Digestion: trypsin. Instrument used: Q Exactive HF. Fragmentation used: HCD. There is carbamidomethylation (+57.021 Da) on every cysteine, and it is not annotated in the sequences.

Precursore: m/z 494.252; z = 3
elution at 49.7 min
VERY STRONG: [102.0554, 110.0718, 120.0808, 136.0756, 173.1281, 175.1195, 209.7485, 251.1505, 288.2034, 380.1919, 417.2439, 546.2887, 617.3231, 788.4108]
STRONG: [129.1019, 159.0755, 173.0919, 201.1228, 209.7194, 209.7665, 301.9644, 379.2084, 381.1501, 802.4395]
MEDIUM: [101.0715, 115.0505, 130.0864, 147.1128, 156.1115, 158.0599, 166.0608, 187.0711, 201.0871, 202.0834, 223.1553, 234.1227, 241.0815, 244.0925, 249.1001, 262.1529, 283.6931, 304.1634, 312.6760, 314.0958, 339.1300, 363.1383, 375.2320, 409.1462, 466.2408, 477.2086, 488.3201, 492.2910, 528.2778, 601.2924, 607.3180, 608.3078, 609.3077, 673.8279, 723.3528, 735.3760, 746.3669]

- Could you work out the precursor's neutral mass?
  1479.734 Da, calculated as (m/z − 1.00728) × 3.

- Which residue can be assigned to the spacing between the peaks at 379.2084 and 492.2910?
  Gap: 113.0826 | Match: leucine or isoleucine (L/I) | Residue mass: 113.0841

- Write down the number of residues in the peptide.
  The peptide is 12 residues long.

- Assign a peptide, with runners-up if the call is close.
  LQHIDQEAEELR (0.98)

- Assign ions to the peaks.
  101.0715,immonium Q
102.0554,immonium E
110.0718,immonium H
175.1195,y1
288.2034,y2
304.1634,b5++
379.2084,b3
417.2439,y3
492.2910,b4
528.2778,y4-H2O
546.2887,y4
607.3180,b5
617.3231,y5
735.3760,b6
746.3669,y6

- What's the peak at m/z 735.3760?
  Peak m/z 735.3760 -> b6: the first 6 residues (LQHIDQ), charge 1+.